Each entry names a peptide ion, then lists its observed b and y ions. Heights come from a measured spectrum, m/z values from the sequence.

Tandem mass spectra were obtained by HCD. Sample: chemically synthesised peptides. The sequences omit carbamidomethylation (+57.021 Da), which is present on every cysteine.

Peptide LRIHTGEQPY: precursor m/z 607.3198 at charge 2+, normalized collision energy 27
182.081 7 y1
270.192 2 b2
279.134 100 y2
383.277 2 b3
404.227 7 b7++
407.193 2 y3
416.185 3 y7++
468.257 46 b8++
516.783 8 b9++
520.335 10 b4
621.383 4 b5
678.405 3 b6
694.304 2 y6
807.447 26 b7
935.506 92 b8
944.447 1 y8

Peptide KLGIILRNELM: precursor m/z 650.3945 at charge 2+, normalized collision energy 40
150.058 12 y1
242.186 15 b2
263.142 4 y2
299.208 6 b3
412.292 6 b4
519.327 6 b9++
525.376 4 b5
662.329 10 y5
775.413 21 y6
888.497 40 y7
1001.581 8 y8
1037.647 6 b9
1058.603 100 y9
1171.687 44 y10

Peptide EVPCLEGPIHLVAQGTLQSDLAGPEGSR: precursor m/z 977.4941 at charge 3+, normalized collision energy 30
175.119 7 y1
229.118 12 b2
319.172 18 y3
448.215 4 y4
545.268 29 y5
602.289 100 y6
673.326 73 y7
786.410 59 y8
901.437 41 y9
968.498 9 y19++
988.469 95 y10
1015.522 4 b19++
1102.077 12 y22++
1116.528 70 y11
1166.598 9 y23++
1223.140 8 y24++
1229.612 21 y12
1303.156 7 y25++
1330.660 10 y13
1344.698 4 b12
1351.682 40 y26++
1387.681 21 y14
1515.740 8 y15
1586.777 13 y16
1685.845 4 y17

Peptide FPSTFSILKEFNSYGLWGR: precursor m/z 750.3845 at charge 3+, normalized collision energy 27
175.119 12 y1
232.140 6 y2
245.128 20 b2
332.160 9 b3
418.220 13 y3
433.208 7 b4
531.304 7 y4
575.811 9 b10++
580.277 6 b5
588.325 38 y5
649.345 4 b11++
678.838 19 y11++
735.380 25 y12++
751.389 21 y6
780.393 6 b7
791.922 10 y13++
835.438 33 y14++
838.421 27 y7
893.477 6 b8
908.973 42 y15++
952.464 18 y8
959.497 35 y16++
1003.013 100 y17++
1051.539 22 y18++
1099.532 16 y9
1228.575 20 y10
1356.670 8 y11
1469.754 5 y12

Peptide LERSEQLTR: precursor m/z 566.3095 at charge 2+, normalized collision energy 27
175.119 52 y1
276.167 10 y2
399.235 18 b3
445.246 100 y7++
509.767 11 y8++
517.309 34 y4
615.310 28 b5
733.384 37 y6
743.368 19 b6
856.452 31 b7
957.500 41 b8

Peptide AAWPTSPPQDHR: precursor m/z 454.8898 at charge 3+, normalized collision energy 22
143.081 4 b2
312.178 7 y2
329.161 10 b3
375.188 8 y6++
418.704 7 y7++
427.205 1 y3
469.228 3 y8++
517.754 100 y9++
610.794 15 y10++
646.313 2 y11++
652.316 2 y5
749.369 7 y6
836.401 4 y7
937.449 1 y8

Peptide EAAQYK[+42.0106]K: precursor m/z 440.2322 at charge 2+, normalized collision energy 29
147.113 74 y1
201.087 7 b2
317.218 58 y2
340.192 7 y5++
480.282 100 y3
608.340 26 y4
679.377 44 y5
750.414 6 y6

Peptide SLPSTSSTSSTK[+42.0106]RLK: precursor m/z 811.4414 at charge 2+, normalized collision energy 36
147.113 4 y1
201.123 9 b2
416.298 5 y3
525.301 3 y9++
568.817 4 y10++
586.404 4 y4
619.341 23 y11++
662.857 23 y12++
687.451 5 y5
711.383 100 y13++
774.483 19 y6
861.515 38 y7
962.563 37 y8
1049.595 51 y9
1136.627 53 y10
1237.675 30 y11
1324.707 39 y12
1421.759 39 y13

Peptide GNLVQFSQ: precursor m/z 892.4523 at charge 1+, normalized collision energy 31
147.076 16 y1
172.072 35 b2
234.108 29 y2
285.156 100 b3
381.177 11 y3
384.224 33 b4
509.235 15 y4
512.283 8 b5
659.351 10 b6

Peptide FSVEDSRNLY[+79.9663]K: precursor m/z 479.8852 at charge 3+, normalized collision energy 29
147.113 7 y1
235.108 13 b2
390.142 8 y2
430.705 36 y6++
488.218 11 y7++
503.227 1 y3
552.740 26 y8++
602.274 77 y9++
617.269 1 y4
645.790 100 y10++
975.430 6 y7
1104.472 6 y8

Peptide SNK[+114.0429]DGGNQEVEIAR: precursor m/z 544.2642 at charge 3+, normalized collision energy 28
175.119 8 y1
202.082 16 b2
246.156 17 y2
294.179 6 y5++
359.240 30 y3
394.170 12 b7++
422.730 4 y7++
444.220 16 b3
458.199 14 b8++
479.751 1 y8++
488.283 96 y4
522.721 13 b9++
559.247 7 b4
572.255 2 b10++
587.351 100 y5
594.286 1 y11++
616.269 3 b5
673.290 6 b6
715.355 14 y12++
716.394 49 y6
787.333 8 b7
844.452 6 y7
915.391 5 b8
1044.434 6 b9
1072.538 2 y10

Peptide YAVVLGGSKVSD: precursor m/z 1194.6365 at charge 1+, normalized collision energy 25
334.176 8 b3
433.245 12 b4
448.240 8 y4
535.272 8 y5
546.329 8 b5
592.294 13 y6
649.315 35 y7
660.372 5 b7
747.404 14 b8
762.399 28 y8
861.468 13 y9
875.499 22 b9
960.536 11 y10
974.567 100 b10
1061.599 24 b11